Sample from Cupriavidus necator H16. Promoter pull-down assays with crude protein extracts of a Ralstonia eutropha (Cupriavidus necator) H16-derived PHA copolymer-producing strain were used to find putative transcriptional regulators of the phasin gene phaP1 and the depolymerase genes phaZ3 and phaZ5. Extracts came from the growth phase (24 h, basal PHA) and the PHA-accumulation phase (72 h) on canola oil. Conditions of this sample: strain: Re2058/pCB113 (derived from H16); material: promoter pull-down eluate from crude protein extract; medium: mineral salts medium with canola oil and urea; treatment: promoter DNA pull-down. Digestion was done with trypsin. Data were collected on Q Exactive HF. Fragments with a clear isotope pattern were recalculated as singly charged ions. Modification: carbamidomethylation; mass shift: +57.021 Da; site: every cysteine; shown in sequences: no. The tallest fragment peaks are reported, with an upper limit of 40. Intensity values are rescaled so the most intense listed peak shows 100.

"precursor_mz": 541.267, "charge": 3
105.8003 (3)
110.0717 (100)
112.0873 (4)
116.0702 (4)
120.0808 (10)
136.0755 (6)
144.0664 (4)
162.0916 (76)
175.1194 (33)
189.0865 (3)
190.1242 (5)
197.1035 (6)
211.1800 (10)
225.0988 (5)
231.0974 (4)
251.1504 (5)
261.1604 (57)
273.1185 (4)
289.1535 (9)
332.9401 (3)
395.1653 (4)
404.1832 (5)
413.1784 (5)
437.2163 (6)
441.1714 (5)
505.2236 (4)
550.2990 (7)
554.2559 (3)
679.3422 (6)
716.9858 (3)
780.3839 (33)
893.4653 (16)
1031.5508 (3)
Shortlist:
* (+26)-VYDTSHLTELFDR | 85%
PTMs: an acetaldehyde adduct on the N-terminus
Matched intensity: 73%
Backbone bonds with an ion: 9 of 12
Protein match: Ribosomal silencing factor RsfS (rsfS, Q0KD63)
Residues: 24-36
Taxon: Cupriavidus necator
Order taken from the database: V1-Y2, S5-H6, F11-D12
Peaks accounted for: imm H 110.07 | imm R-NH3 112.09 | imm F 120.08 | imm Y 136.08 | y1 175.12 | int(TS) 189.09 | int(SH-CO) 197.10 | int(SH) 225.10 | int(TE) 231.10 | int(HL) 251.15 | a2 261.16 | y2-NH3 273.12 | b2 289.15 | b3 404.18 | y3 437.22 | int(DTSH) 441.17 | b4 505.22 | y4 550.30 | y5 679.34 | y6 780.38 | y7 893.47